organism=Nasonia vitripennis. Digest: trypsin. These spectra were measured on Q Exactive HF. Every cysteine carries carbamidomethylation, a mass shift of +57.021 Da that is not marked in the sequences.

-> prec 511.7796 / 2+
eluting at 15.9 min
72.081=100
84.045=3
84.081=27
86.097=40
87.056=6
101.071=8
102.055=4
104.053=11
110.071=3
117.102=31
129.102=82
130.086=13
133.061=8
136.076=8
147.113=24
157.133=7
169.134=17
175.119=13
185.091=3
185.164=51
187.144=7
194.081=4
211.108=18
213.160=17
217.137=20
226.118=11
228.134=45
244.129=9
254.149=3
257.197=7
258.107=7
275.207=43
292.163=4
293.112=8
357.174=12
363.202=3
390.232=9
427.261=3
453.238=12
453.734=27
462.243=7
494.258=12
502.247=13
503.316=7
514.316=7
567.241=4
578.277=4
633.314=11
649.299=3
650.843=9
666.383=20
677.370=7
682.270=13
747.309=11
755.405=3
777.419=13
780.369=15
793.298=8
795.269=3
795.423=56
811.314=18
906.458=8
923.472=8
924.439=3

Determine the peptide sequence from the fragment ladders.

The precursor at m/z 511.7796, charge 2+, has a neutral mass of 1021.545 Da.

We read the y series from the C-terminus, starting from water plus a proton (19.018):
y1 147.113: +128.095 = K
y2 275.207: +128.094 = K
y3 390.232: +115.025 = D
y4 503.316: +113.084 = L/I
y5 666.383: +163.067 = Y
y6 795.423: +129.040 = E
y7 923.472: +128.049 = Q
Whole peptide (MH+) minus the last y ion: 99.08 = V

b series, N-terminal residue first, counted from a proton (1.007):
b2 228.134: +227.127 = perhaps A + R, or L/I + N, or Q + V (order unknown)
b3 357.174: +129.040 = E
b5 633.314: +276.140 = perhaps L/I + Y (order unknown)
The gap from the last b ion to the whole peptide (MH+, less water) is 371.23, which corresponds to a gap, not read here

The matching sequence is VQEYLDKK, which has a calculated mass of 1021.544 Da. The steps do not tell L from I, so the letters chosen there are not shown by the ladders.

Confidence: 0.99
Fragment annotation:
mz,ion
72.081,imm(V)
84.045,imm(E-H2O)
84.081,imm(K-NH3)
86.097,imm(L/I)
101.071,imm(Q)
102.055,imm(E)
129.102,y1-H2O
130.086,y1-NH3
136.076,imm(Y)
147.113,y1
211.108,b2-NH3
228.134,b2
244.129,int(DK)
257.197,y2-H2O
258.107,int(QE)
275.207,y2
293.112,int(EY)
357.174,b3
390.232,y3
453.238,y7-H2O(2+)
453.734,y7-NH3(2+)
462.243,y7(2+)
503.316,y4
633.314,b5
666.383,y5
777.419,y6-H2O
795.423,y6
906.458,y7-NH3
923.472,y7